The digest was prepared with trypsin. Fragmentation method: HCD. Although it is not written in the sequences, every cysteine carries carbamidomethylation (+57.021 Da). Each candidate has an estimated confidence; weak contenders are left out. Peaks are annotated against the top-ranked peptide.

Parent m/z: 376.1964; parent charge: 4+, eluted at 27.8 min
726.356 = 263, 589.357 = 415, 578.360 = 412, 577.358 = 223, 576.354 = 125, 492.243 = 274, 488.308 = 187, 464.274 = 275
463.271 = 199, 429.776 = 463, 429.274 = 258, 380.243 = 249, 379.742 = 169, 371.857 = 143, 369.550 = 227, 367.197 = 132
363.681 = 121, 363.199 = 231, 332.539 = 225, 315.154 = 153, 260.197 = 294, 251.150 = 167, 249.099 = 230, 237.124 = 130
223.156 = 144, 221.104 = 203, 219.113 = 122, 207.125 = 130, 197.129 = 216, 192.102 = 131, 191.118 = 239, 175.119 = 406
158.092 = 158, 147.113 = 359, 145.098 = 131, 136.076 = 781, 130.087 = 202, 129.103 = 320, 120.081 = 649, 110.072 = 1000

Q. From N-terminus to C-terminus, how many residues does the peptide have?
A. It has 12 residues.

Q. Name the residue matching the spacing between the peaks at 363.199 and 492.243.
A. The residue matching the gap of 129.044 is glutamate (E), residue mass 129.043.

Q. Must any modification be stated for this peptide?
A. No, nothing to report.

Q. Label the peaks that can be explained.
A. Imm-H (110.072) | Imm-F (120.081) | y1-NH3 (158.092) | y1 (175.119) | y5(2+) (315.154) | y3 (363.199) | y6(2+) (363.681) | y9(3+) (371.857) | y4 (492.243) | y6 (726.356)

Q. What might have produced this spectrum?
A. QLFHHLPHETSR, 99%

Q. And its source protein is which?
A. E3 SUMO-protein ligase RanBP2 (RANBP2, P49792), residues 459 to 470.

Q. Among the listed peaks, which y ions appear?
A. y1, y3, y4, y5, y6 and y9.

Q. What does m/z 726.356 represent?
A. Ion y6 is the peak at m/z 726.356: the last 6 residues (PHETSR), charge 1+.

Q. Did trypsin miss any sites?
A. No missed cleavages.